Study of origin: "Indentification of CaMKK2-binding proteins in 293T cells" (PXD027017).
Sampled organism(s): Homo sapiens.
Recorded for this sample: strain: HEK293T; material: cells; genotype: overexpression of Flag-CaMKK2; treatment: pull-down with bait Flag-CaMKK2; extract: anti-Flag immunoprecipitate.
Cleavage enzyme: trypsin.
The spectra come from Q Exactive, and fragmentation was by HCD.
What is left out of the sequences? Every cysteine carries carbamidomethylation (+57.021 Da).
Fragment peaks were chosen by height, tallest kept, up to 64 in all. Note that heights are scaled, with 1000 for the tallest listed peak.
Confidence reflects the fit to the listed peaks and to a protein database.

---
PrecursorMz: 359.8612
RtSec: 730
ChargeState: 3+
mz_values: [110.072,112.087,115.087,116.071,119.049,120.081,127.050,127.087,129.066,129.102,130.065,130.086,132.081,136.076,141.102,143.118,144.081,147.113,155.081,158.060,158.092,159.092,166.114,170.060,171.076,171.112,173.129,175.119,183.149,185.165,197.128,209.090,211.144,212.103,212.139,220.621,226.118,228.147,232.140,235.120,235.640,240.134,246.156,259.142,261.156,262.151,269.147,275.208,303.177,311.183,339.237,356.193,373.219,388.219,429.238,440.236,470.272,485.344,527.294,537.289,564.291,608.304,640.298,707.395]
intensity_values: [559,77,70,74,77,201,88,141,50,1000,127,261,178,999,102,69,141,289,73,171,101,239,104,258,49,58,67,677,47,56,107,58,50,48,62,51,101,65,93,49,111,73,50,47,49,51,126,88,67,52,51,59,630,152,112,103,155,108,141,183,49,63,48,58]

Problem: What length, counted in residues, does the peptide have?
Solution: The peptide is 10 residues long.

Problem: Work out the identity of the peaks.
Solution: 112.087 = immonium R-NH3; 136.076 = immonium Y; 158.092 = y1-NH3; 175.119 = y1; 212.139 = b2-H2O; 235.640 = y4 2+; 259.142 = y2-NH3; 356.193 = y3-NH3; 373.219 = y3; 388.219 = b4; 470.272 = y4; 527.294 = y5; 608.304 = b6

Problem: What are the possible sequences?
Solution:
1) KTSAYGPPTR [99%]

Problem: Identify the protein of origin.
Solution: WW domain-binding protein 11 (WBP11, Q9Y2W2), residues 169 to 178.